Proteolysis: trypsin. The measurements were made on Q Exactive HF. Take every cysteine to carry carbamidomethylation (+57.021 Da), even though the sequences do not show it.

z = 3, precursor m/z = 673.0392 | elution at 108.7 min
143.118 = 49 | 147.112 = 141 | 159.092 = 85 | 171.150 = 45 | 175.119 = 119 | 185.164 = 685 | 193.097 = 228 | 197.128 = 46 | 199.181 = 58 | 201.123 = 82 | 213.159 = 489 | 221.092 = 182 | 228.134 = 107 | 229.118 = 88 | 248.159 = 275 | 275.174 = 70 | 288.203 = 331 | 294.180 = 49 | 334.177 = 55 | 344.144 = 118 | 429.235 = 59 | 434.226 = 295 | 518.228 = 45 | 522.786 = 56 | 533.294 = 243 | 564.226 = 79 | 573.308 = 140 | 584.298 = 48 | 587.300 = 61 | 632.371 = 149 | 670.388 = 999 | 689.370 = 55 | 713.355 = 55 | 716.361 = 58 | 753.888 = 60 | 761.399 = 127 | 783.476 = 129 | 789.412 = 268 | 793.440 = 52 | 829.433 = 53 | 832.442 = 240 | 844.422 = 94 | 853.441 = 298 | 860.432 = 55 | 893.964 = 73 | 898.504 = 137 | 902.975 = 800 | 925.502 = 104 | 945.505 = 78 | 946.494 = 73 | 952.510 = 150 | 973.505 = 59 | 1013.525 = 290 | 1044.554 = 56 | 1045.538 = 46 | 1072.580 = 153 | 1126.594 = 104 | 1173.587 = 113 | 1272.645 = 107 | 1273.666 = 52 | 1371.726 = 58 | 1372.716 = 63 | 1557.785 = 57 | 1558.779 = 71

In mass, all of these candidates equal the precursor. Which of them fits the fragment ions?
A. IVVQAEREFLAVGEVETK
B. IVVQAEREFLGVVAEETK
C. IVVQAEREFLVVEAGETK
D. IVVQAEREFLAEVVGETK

D.

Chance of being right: 0.99
Fragment matches:
mz,ion
147.11,y1
185.16,a2
201.12,internal EV-CO
213.16,b2
228.13,internal VQ
229.12,internal EV
248.16,y2
434.23,y4
533.29,y5
632.37,y6
689.37,y12^2
753.89,y13^2
761.40,y7
789.41,y14^2
832.44,y8
844.42,y15-H2O^2
853.44,y15^2
893.96,y16-H2O^2
902.98,y16^2
925.50,b8
952.51,y17^2
1072.58,b9
Likely also present: GYLDDIPVADIR (2+), giving y1 175.12, b2 221.09, y2 288.20, b3 334.18, b5 564.23, y6 670.39, y7 783.48, y8 898.50, y9 1013.53